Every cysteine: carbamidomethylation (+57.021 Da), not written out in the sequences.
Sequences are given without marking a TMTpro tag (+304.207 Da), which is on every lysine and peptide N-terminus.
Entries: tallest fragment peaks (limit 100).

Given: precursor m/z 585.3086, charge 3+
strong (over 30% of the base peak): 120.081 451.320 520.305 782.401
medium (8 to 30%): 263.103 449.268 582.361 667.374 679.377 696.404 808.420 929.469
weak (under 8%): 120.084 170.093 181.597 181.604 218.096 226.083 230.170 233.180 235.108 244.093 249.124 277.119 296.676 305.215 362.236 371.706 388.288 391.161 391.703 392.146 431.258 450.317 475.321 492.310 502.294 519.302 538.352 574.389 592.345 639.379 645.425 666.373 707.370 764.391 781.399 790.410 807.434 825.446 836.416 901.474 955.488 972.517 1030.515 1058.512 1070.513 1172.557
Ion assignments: 120.08 -> imm F, 226.08 -> internal-EN-H2O, 235.11 -> internal-FD-CO, 244.09 -> internal-EN, 249.12 -> internal-FE-CO, 263.10 -> internal-FD, 277.12 -> internal-FE, 305.22 -> tag ion, 362.24 -> b1, 391.16 -> internal-FEN, 392.15 -> internal-DFE, 431.26 -> b2-H2O, 449.27 -> b2, 451.32 -> y1, 492.31 -> a3, 502.29 -> b3-H2O, 520.31 -> b3, 582.36 -> y2, 639.38 -> a4, 667.37 -> b4, 679.38 -> y3-NH3, 696.40 -> y3, 764.39 -> b5-H2O, 782.40 -> b5, 807.43 -> y4-H2O, 808.42 -> y4-NH3, 825.45 -> y4, 901.47 -> a6, 929.47 -> b6, 955.49 -> y5-NH3, 972.52 -> y5, 1030.52 -> a7, 1058.51 -> b7, 1070.51 -> y6-NH3, 1172.56 -> b8
Possible sequences: {"GSAFDFENMK": "high"}
Elemental formula: C66[13C]14H122N14[15N]4O23S
Theoretical neutral mass: 1752.9002 Da
Intensity explained: 89%
Cleavages seen: 9 of 9
Observed mass: 1752.904 Da
Cleavage: one end was not made by the enzyme
Residues whose order the peaks leave open: none

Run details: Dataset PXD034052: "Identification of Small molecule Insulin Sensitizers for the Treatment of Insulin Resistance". Material from Mus musculus was analysed. Sample conditions: multiplex: pooled TMTpro-16plex channels of mixed experimental conditions. Protein cleavage by trypsin. Acquisition: HCD on Orbitrap Eclipse.